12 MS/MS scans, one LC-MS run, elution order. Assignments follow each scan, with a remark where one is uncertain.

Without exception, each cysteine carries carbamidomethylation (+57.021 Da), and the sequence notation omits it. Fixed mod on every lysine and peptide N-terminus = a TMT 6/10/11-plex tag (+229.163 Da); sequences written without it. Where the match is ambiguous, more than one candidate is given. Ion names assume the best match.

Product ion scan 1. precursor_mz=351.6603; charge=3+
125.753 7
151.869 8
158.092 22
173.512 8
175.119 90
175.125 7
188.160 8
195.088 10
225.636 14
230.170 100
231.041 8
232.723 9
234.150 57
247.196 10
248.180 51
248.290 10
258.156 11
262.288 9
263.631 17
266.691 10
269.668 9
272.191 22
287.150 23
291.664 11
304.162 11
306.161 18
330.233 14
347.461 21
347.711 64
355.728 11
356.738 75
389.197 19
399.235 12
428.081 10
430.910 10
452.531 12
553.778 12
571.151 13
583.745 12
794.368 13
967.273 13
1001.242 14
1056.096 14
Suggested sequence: unknown

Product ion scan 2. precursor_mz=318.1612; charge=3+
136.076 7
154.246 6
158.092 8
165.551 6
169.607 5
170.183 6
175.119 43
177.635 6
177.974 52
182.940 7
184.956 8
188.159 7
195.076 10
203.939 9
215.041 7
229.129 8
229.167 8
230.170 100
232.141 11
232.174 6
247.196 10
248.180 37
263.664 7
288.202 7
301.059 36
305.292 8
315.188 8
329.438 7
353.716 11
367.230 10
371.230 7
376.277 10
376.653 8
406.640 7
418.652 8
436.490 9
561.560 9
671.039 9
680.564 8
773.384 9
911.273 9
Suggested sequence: unassigned

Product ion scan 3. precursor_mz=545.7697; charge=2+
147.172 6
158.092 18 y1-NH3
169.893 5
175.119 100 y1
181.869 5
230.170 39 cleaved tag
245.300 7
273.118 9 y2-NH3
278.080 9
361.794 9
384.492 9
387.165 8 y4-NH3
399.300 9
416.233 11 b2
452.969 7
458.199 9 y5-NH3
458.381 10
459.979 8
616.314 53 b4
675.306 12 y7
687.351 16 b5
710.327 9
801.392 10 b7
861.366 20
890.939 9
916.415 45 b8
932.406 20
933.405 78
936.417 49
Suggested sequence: GEEAAGGDR, probability 75%; alternatively something unlisted, probability 25%

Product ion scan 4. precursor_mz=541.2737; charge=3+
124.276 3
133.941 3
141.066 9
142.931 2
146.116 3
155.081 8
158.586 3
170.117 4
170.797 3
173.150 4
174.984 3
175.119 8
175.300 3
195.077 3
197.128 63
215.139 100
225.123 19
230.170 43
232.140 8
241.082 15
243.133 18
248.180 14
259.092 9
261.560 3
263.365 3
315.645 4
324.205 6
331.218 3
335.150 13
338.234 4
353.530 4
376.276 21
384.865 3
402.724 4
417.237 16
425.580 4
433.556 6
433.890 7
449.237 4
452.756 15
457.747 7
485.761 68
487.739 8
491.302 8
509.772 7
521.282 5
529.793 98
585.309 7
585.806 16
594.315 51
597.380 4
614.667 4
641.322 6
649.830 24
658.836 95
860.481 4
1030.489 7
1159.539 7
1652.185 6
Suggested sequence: unassigned

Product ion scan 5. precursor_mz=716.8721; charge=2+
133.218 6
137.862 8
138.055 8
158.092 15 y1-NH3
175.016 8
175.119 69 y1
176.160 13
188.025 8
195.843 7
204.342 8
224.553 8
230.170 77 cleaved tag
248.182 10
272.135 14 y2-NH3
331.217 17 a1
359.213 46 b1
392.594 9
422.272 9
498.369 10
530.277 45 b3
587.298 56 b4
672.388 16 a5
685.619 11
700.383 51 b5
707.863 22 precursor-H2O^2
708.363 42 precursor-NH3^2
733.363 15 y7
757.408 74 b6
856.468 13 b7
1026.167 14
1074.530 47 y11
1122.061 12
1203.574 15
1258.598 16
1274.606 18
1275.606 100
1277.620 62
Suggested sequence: EGNGIGVNSSNR, probability 90%
Modifications: only the fixed ones
From protein: Protein kinase C eta type (PRKCH, P24723)
Residues the ladder does not order: G2-N3, N8-N11

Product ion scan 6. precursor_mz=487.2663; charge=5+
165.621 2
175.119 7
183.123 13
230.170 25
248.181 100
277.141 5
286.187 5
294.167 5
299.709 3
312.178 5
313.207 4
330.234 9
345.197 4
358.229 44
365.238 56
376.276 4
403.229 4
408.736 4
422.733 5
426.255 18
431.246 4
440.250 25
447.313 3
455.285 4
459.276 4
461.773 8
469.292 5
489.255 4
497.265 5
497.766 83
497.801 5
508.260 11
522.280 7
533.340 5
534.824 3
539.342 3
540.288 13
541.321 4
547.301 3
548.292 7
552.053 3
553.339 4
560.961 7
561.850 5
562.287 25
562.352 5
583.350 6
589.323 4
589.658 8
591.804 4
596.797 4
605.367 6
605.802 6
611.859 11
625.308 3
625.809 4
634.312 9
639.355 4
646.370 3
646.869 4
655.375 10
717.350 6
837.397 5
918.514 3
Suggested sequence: unassigned

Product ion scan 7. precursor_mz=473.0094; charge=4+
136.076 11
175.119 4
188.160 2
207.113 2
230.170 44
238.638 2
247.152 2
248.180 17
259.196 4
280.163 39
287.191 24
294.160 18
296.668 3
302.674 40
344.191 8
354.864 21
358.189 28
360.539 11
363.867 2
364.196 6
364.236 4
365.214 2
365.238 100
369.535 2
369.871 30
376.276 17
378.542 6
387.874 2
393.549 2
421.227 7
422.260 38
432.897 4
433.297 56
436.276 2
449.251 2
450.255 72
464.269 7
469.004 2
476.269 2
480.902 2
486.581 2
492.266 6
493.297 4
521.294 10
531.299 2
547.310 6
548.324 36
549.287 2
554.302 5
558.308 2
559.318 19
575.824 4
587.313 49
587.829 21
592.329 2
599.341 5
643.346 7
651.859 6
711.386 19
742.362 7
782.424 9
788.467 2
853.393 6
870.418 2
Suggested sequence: not identified

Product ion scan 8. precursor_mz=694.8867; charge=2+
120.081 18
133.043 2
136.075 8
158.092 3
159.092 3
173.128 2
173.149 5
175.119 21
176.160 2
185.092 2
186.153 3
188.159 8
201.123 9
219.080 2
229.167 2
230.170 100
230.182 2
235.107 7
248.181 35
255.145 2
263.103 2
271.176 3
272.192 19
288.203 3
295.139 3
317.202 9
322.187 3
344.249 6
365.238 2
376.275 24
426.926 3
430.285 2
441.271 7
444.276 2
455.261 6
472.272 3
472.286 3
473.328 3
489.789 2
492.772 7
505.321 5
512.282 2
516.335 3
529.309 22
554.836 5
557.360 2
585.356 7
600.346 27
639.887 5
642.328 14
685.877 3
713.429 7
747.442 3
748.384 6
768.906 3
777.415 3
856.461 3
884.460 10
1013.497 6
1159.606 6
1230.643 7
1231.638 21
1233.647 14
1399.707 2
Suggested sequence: no reliable match

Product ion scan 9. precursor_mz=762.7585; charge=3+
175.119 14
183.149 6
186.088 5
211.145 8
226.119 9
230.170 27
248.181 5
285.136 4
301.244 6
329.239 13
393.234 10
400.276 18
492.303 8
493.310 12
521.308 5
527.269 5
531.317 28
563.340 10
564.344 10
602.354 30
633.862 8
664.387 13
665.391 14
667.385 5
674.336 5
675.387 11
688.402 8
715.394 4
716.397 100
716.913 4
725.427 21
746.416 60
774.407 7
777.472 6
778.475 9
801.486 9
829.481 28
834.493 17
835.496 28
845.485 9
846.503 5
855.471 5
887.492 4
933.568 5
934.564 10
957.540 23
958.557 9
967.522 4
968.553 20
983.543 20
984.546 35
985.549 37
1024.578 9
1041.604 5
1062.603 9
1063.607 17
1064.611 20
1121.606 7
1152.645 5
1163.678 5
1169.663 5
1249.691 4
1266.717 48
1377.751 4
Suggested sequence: none found

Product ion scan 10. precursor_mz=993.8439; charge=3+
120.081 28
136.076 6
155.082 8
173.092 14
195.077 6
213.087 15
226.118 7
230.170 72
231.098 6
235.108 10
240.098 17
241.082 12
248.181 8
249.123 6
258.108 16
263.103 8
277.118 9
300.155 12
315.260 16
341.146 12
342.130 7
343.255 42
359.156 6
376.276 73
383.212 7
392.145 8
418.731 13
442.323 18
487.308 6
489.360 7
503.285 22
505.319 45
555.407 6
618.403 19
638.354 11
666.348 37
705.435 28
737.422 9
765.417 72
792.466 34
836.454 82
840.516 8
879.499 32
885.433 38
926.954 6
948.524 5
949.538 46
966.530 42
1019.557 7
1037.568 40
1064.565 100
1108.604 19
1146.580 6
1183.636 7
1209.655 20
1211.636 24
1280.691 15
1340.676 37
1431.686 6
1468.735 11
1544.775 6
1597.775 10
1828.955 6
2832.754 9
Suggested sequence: not identified

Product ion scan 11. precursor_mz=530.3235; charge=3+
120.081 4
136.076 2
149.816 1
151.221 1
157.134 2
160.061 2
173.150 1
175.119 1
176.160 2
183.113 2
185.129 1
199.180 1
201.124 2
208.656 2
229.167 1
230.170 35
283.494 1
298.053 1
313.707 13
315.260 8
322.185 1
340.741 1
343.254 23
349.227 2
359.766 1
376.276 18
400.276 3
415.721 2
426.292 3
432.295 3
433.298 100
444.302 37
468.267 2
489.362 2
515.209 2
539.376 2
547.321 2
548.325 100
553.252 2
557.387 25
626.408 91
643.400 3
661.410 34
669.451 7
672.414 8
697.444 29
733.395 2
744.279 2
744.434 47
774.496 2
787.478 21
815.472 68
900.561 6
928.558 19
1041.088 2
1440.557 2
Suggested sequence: unidentified

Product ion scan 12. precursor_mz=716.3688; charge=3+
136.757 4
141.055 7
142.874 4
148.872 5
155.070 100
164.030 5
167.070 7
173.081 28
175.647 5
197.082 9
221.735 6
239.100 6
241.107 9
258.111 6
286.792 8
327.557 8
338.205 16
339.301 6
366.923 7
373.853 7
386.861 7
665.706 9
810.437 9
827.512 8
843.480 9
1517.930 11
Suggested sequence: no reliable match

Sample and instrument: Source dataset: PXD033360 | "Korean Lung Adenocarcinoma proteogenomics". Sampled organism(s): Homo sapiens. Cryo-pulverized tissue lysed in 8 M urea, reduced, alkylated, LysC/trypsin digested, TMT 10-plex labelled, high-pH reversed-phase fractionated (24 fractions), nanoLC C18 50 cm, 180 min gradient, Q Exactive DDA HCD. Conditions of this sample: material: lung tissue; clinical group: never-smoker lung adenocarcinoma without EGFR or ALK alteration; extract: tryptic peptides, high-pH reversed-phase fraction, global proteome; fraction: 17. Protease: trypsin. Recorded with HCD fragmentation (instrument: Q Exactive).